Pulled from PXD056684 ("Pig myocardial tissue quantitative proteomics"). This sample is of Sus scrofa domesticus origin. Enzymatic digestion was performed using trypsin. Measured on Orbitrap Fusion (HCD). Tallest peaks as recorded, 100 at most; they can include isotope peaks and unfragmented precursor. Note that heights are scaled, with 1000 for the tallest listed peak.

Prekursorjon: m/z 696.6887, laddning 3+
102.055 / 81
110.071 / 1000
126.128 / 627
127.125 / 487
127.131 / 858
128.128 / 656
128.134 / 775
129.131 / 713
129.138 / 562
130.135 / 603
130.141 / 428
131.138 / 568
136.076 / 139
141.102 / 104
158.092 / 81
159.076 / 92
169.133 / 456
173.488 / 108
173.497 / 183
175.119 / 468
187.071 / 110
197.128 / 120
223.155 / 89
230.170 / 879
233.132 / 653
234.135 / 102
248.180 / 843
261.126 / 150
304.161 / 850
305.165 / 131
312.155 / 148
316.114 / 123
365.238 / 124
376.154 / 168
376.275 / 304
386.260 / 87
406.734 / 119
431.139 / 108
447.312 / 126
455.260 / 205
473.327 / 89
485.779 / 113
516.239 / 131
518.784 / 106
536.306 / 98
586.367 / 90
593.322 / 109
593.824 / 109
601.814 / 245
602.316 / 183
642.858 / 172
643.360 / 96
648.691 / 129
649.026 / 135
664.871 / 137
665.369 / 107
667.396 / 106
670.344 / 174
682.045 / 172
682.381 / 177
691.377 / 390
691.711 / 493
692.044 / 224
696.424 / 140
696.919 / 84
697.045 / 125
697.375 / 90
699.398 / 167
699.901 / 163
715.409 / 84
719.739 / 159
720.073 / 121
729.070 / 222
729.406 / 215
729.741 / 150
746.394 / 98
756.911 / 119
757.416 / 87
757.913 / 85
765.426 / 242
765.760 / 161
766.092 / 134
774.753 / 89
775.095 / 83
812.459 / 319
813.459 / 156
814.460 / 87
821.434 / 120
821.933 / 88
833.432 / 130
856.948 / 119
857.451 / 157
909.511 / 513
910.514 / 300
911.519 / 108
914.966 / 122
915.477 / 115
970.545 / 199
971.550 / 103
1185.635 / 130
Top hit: M[Oxidation]LDAEDIVNTPK[TMT6plex]PDER, probability 99%
Formula: C85[13C]4H147N22[15N]O32S
Calculated mass: 2087.0408 Da
Precursor mass error: +1.7 ppm
Matched intensity: 54%
Bonds covered: 12 of 15
Protein's organism: Sus scrofa
Assigned peaks: 230.170 -> cleaved tag; 127.131 -> reporter ion; 304.161 -> y2; 128.134 -> reporter ion; 129.131 -> reporter ion; 128.128 -> reporter ion; 233.132 -> a2; 126.128 -> reporter ion; 130.135 -> reporter ion; 131.138 -> reporter ion; 129.138 -> reporter ion; 127.125 -> reporter ion; 175.119 -> y1; 130.141 -> reporter ion; 970.545 -> y6; 642.858 -> y9 2+; 376.154 -> b3; 699.398 -> y10 2+; 699.901 -> y10 2+ iso1; 857.451 -> y13 2+ iso1; 261.126 -> b2; 312.155 -> b3-CH4SO; 516.239 -> y4; 305.165 -> y2 iso1; 1185.635 -> y8; 316.114 -> int. DAE; 821.434 -> y12 2+; 197.128 -> b2-CH4SO; 756.911 -> y11 2+; 856.948 -> y13 2+; 485.779 -> y6 2+; 593.824 -> y8 2+ iso1; 593.322 -> y8 2+; 431.139 -> int. DAED; 667.396 -> int. PK[TMT6plex]PD; 971.550 -> y6 iso1; 234.135 -> a2 iso1; 536.306 -> y7 2+; 643.360 -> y9 2+ iso1; 821.933 -> y12 2+ iso1; 757.416 -> y11 2+ iso1; 757.913 -> y11 2+ iso2; 102.055 -> immonium E; 158.092 -> y1-NH3